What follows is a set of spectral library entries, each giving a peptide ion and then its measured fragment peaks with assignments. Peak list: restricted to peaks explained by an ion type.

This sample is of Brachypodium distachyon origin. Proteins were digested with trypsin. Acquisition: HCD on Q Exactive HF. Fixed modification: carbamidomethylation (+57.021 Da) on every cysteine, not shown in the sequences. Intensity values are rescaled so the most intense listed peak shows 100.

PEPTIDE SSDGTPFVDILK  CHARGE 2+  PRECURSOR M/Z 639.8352
-----
120.081=17 = imm(F)
129.102=24 = y1-H2O
130.086=12 = y1-NH3
147.076=32 = a2
147.113=23 = y1
157.061=16 = b2-H2O
159.076=7 = int(GT)
173.056=5 = int(DG)
175.071=25 = b2
201.124=5 = int(DI-CO)
203.067=5 = int(SD)
217.133=9 = int(PF-CO)
229.119=5 = int(DI)
245.129=14 = int(PF)
260.087=6 = int(SDG)
260.196=12 = y2
272.088=21 = b3-H2O
290.097=8 = b3
329.110=6 = b4-H2O
344.196=10 = int(PFV)
347.121=6 = b4
373.281=12 = y3
416.251=14 = y7^2
430.156=19 = b5-H2O
448.165=8 = b5
459.223=37 = int(PFVD)
488.308=16 = y4
572.308=21 = int(PFVDI)
587.380=11 = y5
685.397=10 = int(PFVDIL)
734.446=10 = y6
831.497=100 = y7
932.545=5 = y8
989.569=11 = y9
1086.575=4 = y10-H2O
1104.594=12 = y10
-----
Match confidence: 99%

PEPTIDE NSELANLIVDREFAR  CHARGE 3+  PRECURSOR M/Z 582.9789
-----
120.081=22 = imm(F)
174.087=54 = a2
175.119=38 = y1
184.072=13 = b2-H2O
185.056=21 = b2-NH3
186.088=11 = int(AN)
189.088=9 = int(SE-CO)
200.139=64 = int(NL-CO)
202.082=58 = b2
217.082=15 = int(SE)
228.134=31 = int(NL)
299.171=16 = int(LAN)
313.115=20 = b3-H2O
314.097=14 = b3-NH3
331.126=34 = b3
339.688=27 = y5^2
393.225=15 = y3
503.282=19 = y8^2
559.818=10 = y9^2
616.842=37 = y10^2
652.360=100 = y11^2
678.368=15 = y5
708.902=87 = y12^2
764.417=15 = y13-H2O^2
773.424=54 = y13^2
776.364=11 = y6-NH3
816.938=18 = y14^2
875.435=17 = y7-NH3
-----
Match confidence: 99%